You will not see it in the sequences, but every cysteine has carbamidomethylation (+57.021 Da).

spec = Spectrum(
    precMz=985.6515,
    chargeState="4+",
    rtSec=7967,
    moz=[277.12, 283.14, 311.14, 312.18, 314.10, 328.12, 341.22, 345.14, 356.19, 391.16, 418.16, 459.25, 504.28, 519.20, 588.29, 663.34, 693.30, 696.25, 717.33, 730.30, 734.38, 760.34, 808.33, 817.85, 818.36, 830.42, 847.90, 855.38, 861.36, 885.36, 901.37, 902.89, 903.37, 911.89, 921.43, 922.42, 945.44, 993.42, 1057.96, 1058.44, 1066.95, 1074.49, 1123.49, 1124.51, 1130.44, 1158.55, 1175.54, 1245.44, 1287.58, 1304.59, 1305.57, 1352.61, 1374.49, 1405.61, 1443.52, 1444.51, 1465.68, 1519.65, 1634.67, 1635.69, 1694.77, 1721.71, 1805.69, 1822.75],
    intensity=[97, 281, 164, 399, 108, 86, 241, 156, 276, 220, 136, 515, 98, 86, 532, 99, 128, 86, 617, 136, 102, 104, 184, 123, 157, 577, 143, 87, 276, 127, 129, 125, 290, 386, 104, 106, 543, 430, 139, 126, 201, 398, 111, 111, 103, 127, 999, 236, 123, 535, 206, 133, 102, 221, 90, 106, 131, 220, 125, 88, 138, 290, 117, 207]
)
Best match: QLCGLCGNNDDESTNEFYTSDNTETEDIEEFHR (99%)
Molecular formula: C160H235N45O68S2 | Monoisotopic mass: 3938.5755 Da | Taxon: Caenorhabditis elegans | Order not shown by the fragments: Q1-N8, N9-E16, H32-R33
Peak identities:
277.12  EF internal
283.14  FY-CO internal
311.14  FY internal
312.18  y2
345.14  TNE internal
391.16  NEF internal
418.16  TSDN internal
459.25  y3
588.29  y4
717.33  y5
760.34  y12(2+)
817.85  y13(2+)
818.36  y13(2+) 13C
830.42  y6
861.36  y14(2+)
885.36  b8-H2O
902.89  y15-H2O(2+)
903.37  b8
911.89  y15(2+)
945.44  y7
993.42  y16(2+)
1057.96  y17-H2O(2+)
1058.44  y17-NH3(2+)
1066.95  y17(2+)
1074.49  y8
1175.54  y9
1304.59  y10
1405.61  y11
1519.65  y12
1634.67  y13
1721.71  y14
1822.75  y15

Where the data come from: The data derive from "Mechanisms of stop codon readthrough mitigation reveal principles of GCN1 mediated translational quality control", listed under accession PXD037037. Organisms in this study: Caenorhabditis elegans and Homo sapiens. Proteins were subjected to digestion with trypsin. Fragmentation was carried out by HCD, with Q Exactive HF as the instrument.